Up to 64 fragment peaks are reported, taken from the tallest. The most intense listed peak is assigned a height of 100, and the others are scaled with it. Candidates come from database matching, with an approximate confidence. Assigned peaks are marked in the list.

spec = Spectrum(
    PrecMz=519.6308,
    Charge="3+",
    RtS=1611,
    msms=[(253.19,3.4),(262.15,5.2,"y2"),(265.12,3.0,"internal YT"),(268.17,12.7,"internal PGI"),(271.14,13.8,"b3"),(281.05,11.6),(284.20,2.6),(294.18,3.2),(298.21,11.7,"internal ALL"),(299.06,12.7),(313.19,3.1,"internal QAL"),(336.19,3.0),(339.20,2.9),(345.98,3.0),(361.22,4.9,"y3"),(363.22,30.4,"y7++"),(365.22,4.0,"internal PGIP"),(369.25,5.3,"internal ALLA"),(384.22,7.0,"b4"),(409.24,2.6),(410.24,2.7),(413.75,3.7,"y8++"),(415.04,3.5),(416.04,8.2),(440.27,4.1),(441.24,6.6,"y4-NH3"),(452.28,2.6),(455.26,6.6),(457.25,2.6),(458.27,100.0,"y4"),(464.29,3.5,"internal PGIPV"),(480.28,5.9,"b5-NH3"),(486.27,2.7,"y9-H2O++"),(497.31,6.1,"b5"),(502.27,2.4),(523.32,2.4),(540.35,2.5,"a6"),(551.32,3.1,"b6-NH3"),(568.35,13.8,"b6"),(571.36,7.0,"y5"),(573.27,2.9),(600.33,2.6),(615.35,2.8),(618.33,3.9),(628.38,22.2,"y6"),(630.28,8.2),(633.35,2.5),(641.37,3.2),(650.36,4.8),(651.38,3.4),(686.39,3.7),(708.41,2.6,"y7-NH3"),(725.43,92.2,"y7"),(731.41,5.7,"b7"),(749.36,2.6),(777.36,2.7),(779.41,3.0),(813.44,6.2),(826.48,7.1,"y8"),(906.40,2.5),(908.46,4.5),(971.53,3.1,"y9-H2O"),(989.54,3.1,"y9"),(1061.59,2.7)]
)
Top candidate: AQALLAYTPGIPVSR (confident)
Mods: none; Precursor error: -1.1 ppm; Share of listed intensity explained: 73%; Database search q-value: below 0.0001; Organism: Myxococcus xanthus; Measured neutral mass: 1555.871 Da

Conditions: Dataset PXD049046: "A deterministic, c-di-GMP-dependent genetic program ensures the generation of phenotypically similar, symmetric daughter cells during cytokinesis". Organism of origin: Myxococcus xanthus. Experimental condition: material: cells; treatment: biotin 100 µM and cephalexin 35 µg/ml; time: 4 h; medium: 1% CTT liquid medium; extract: streptavidin enrichment of biotinylated proteins, on-bead tryptic digest. Peptides were produced with trypsin as the protease. The fragmentation method was HCD, and the measurements were made on Orbitrap Exploris 480.